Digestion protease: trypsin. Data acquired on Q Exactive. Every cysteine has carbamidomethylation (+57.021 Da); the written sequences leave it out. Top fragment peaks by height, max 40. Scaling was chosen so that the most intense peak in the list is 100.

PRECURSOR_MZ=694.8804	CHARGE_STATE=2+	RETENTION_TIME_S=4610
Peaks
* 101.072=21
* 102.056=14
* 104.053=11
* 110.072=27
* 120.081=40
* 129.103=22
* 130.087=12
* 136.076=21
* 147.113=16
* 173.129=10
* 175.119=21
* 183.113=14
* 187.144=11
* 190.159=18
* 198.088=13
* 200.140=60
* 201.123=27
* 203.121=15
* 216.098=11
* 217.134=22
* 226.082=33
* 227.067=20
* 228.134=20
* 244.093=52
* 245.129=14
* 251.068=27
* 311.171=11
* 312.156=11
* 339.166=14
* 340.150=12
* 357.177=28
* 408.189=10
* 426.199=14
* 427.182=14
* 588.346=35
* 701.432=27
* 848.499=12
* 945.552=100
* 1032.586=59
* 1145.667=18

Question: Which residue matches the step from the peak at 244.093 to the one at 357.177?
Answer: Subtraction gives 113.084, which matches the residue mass of leucine or isoleucine (L/I) (113.084).

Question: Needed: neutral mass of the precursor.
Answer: The m/z less the proton mass (1.00728), all multiplied by 2, is 1387.746 Da.

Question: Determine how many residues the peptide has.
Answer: The peptide is 12 residues long.

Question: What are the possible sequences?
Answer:
  QDISPFISQVVR, probability 99%

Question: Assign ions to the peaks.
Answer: y8 945.552, internal-QV-CO 200.140, y9 1032.586, b2 244.093, imm F 120.081, y5 588.346, b2-H2O 226.082, b3 357.177, internal-IS 201.123, y6 701.432, internal-PF-CO 217.134, a1 101.072, y1 175.119, b2-NH3 227.067, internal-QV 228.134, y10 1145.667, b4-NH3 427.182, internal-IS-H2O 183.113, b3-H2O 339.166, b4-H2O 426.199, internal-PF 245.129, b3-NH3 340.150, y7 848.499, a2 216.098, internal-IS-CO 173.129

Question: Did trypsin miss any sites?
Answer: No.

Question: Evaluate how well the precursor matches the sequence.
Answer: The theoretical value, m/z 694.8803, yields a relative error of +0.2 ppm.

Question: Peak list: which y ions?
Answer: y1, y5, y6, y7, y8, y9 and y10.

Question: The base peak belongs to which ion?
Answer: Identity of m/z 945.552: y8 - the last 8 residues (PFISQVVR), charge 1+.